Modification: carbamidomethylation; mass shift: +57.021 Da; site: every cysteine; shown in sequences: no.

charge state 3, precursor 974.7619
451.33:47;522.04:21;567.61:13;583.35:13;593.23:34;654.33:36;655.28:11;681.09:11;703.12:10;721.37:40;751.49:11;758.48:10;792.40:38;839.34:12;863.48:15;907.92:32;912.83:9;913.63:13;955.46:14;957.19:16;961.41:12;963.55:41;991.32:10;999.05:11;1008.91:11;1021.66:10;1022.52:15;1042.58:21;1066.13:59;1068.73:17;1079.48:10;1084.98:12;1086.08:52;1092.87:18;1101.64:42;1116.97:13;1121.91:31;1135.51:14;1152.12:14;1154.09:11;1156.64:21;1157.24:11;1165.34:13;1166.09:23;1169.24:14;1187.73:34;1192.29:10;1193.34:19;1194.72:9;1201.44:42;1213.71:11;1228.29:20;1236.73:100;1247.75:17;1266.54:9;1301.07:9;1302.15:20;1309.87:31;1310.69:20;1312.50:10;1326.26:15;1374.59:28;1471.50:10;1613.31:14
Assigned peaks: 451.33 is y3 +M(ox)ER | 522.04 is y4 +A | 593.23 is y5 +A | 721.37 is y6 +Q | 792.40 is y7 +A | 863.48 is y8 +A | 999.05 is y20^2 | 1042.58 is y21^2 +S | 1086.08 is y22^2 +S | 1121.91 is y23^2 +A | 1326.26 is y26^2 +S(ph)EL | 839.34 is b8 | 1471.50 is b15 | 1066.13 is b22^2 | 1101.64 is b23^2 +A | 1201.44 is b25^2 +QA | 1236.73 is b26^2 +A | 1374.59 is b28^2 +M(ox)E | 583.35 is b6-H3PO4 | 654.33 is b7-H3PO4 | 1022.52 is b10-H2O | 1312.50 is b13-NH3 | 758.48 is b17-H3PO4^2 | 1021.66 is b21-H2O^2 | 1156.64 is b24-H2O^2 | 1152.12 is b25-H3PO4^2 | 1192.29 is b25-H2O^2 | 1301.07 is b27-H2O^2 | 1187.73 is b26-H3PO4^2 or b11 | 1309.87 is y12 or b27^2 | 655.28 is b7-H3PO4+i
Proposed sequence: ALSS(ph)ELASSNM(ox)AAAAAAFNANAAQAAM(ox)ER (0.55); or ALS(ph)SELASSNM(ox)AAAAAAFNANAAQAAM(ox)ER (0.45)
The site of the modification is ambiguous.

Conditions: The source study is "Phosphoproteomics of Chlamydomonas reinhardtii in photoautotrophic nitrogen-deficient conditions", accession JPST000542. Recorded for this sample: organism: Chlamydomonas reinhardtii; material: cells; genotype: wild type; medium: photoautotrophic, nitrogen-deficient, air with 5% CO2. Proteins were subjected to digestion with trypsin. The mass spectrometer was LTQ Orbitrap. Fragment tolerance: 0.5 m/z.